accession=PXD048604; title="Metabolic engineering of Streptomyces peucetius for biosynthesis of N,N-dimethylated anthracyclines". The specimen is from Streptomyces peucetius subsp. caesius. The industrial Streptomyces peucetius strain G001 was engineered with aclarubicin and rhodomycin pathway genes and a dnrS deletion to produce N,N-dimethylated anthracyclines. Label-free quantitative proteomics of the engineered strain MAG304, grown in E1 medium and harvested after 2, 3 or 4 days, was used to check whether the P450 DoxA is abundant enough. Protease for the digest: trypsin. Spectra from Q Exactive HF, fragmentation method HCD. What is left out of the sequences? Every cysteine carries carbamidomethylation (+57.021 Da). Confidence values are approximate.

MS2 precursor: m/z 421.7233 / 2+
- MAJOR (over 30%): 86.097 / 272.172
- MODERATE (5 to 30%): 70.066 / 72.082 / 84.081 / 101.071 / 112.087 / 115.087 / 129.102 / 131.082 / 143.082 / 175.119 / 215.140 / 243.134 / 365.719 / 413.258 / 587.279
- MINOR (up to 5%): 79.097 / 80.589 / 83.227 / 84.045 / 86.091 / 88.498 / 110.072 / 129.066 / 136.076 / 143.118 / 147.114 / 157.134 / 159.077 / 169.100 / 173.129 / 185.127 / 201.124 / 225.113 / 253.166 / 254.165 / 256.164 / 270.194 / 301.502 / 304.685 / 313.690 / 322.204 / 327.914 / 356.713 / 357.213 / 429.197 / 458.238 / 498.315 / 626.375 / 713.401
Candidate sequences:
1. AAIEADPR (prob. 99%)
Modifications: none | Formula: C35H59N11O13 | Calculated mass: 841.4294 Da | Error: +3.2 ppm | Bonds covered: 5 of 7 | Order not shown by the fragments: A5-D6
Identified fragments: imm P (70.066); imm E-H2O (84.045); imm L/I (86.097); imm R-NH3 (112.087); a2 (115.087); b2 (143.082); int. AI-CO (157.134); y1 (175.119); int. AI (185.127); int. IE-CO (215.140); int. IE (243.134); b3 (256.164); y2 (272.172); int. IEAD (429.197); y4 (458.238); y5 (587.279)